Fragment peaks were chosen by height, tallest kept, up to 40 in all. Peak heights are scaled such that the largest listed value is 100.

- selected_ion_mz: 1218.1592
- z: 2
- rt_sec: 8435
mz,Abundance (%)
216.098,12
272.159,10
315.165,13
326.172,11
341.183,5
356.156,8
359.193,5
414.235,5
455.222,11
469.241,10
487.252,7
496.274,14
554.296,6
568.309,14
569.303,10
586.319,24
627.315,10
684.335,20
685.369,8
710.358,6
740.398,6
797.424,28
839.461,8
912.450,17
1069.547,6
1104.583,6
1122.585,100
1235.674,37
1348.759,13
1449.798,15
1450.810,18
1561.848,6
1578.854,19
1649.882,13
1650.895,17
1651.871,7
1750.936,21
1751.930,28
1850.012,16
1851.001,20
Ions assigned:
- 496.27: y4
- 627.32: y5
- 684.34: y6
- 797.42: y7
- 912.45: y8
- 1122.59: y10
- 1235.67: y11
- 1348.76: y12
- 1449.80: y13
- 1578.85: y14
- 1649.88: y15
- 1750.94: y16
- 1850.01: y17
- 272.16: b3
- 359.19: b4
- 487.25: b5
- 586.32: b6
- 1104.58: y10-H2O
- 341.18: b4-H2O
- 469.24: b5-H2O
- 568.31: b6-H2O
- 569.30: b6-NH3
- 839.46: b9-H2O
- 1069.55: b11-H2O
- 216.10: SQ internal
- 315.17: SQV internal
- 326.17: PID internal
- 414.24: SQVV internal
- 1450.81: y13 iso1
- 1650.90: y15 iso1
- 1751.93: y16 iso1
- 1851.00: y17 iso1
Call: SAISQVVTAETLLPIDLGMTTFK
Est. probability: 99%
Mods: none; Error: +0.4 ppm; Backbone bonds with an ion: 16 of 22; Observed mass: 2434.304 Da; Order not shown by the fragments: S1-I3, P14-I15, T20-K23

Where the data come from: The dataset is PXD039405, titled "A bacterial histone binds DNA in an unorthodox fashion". Digestion was done with trypsin. Fragmentation = HCD.